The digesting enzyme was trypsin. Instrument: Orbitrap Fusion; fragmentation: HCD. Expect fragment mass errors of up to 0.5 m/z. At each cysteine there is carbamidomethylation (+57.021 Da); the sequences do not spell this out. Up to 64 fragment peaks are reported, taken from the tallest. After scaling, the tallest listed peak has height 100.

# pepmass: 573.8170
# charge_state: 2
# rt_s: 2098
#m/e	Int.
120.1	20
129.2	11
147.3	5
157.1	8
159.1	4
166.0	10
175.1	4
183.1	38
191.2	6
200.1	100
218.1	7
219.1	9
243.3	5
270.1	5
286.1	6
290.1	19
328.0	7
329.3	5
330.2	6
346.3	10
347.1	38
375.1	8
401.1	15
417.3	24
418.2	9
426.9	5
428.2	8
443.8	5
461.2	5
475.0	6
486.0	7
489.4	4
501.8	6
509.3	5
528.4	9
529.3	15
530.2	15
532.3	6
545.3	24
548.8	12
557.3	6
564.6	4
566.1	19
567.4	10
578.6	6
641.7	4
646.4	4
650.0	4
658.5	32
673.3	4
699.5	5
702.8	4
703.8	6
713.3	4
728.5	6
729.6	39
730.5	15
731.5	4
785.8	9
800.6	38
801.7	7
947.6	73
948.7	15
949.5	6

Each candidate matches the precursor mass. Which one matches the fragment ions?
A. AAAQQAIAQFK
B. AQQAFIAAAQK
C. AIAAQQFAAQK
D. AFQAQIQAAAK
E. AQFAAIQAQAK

Answer: E
The number of matched b and y ions is 1 for A, 9 for B, 7 for C, 8 for D and 15 for E.

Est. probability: 99%
Peak annotations:
120.1,imm(F)
129.2,y1-H2O+
147.3,y1+
183.1,b2-NH3+
200.1,b2+
218.1,y2+
330.2,b3-NH3+
346.3,y3+
347.1,b3+
401.1,b4-NH3+
417.3,y4+
489.4,b5+
528.4,y5-NH3+
545.3,y5+
658.5,y6+
713.3,b7-NH3+
729.6,y7+
800.6,y8+
801.7,y8+ 13C
947.6,y9+
948.7,y9+ 13C